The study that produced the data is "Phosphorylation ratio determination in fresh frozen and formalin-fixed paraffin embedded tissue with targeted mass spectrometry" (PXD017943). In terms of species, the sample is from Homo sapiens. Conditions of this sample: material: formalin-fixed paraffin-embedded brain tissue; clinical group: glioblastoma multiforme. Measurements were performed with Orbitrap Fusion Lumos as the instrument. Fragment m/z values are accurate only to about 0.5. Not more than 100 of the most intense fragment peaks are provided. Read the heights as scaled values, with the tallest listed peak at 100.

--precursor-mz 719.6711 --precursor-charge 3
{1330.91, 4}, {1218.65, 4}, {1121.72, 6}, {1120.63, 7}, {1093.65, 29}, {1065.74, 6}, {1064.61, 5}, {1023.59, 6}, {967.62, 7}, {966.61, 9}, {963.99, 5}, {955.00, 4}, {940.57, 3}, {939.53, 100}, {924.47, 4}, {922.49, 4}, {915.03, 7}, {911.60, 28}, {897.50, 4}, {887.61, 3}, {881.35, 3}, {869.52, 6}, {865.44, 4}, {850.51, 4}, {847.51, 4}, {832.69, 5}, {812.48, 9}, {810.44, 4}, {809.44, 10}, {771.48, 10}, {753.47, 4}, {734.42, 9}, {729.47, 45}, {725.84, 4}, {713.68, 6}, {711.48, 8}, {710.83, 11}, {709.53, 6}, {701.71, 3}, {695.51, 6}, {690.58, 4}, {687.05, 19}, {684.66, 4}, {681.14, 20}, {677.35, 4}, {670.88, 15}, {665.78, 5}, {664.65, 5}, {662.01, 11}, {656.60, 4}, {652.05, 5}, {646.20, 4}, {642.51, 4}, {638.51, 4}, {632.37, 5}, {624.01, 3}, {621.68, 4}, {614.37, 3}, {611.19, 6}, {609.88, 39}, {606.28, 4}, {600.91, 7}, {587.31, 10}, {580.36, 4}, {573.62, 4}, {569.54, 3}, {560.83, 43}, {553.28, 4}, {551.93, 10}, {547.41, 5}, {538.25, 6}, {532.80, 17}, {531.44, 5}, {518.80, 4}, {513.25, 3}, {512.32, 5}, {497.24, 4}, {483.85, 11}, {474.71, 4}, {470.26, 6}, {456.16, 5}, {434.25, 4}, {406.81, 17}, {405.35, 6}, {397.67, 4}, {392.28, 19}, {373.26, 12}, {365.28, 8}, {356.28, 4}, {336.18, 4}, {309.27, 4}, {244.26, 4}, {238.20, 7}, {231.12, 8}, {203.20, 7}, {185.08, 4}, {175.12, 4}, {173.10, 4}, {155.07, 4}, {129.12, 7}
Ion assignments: 175.12 -> y1 | 203.20 -> a2 | 231.12 -> b2 | 365.28 -> y7^2 | 373.26 -> y3 | 406.81 -> y8-H3PO4^2 | 483.85 -> y10-H3PO4^2 | 512.32 -> y11-H3PO4^2 | 518.80 -> b10^2 | 531.44 -> y5 | 532.80 -> y10^2 | 547.41 -> b11^2 | 560.83 -> y12-H3PO4^2 or y11^2 | 587.31 -> b5 | 609.88 -> y12^2 | 614.37 -> y6-H2O | 632.37 -> y6 | 687.05 -> p-H3PO4^3 | 711.48 -> y7-H2O | 729.47 -> y7 | 753.47 -> b7-H2O | 771.48 -> b7 | 812.48 -> y8-H3PO4 | 869.52 -> y9-H3PO4 | 911.60 -> a9 | 915.03 -> y19-H3PO4^2 | 922.49 -> b9-NH3 | 939.53 -> b9 | 940.57 -> b9+i | 963.99 -> y19^2 | 966.61 -> y10-H3PO4 | 1023.59 -> y11-H3PO4 | 1064.61 -> y10 | 1093.65 -> b11 | 1120.63 -> y12-H3PO4 | 1121.72 -> y12-H3PO4+i | 1218.65 -> y12
Ranked matches:
1. TEEARPSPAPGPGT(+79.97)PTGTPTR (confidence 99%)
PTMs: phosphorylation on T14
Calculated mass: 2155.9899 Da
Mass error: +0.7 ppm
Precursor neutral mass: 2155.991 Da
Order taken from the database: T1-E2, E3-R5, P6-S7, P8-A9, P12-T14, G17-T18, P19-T20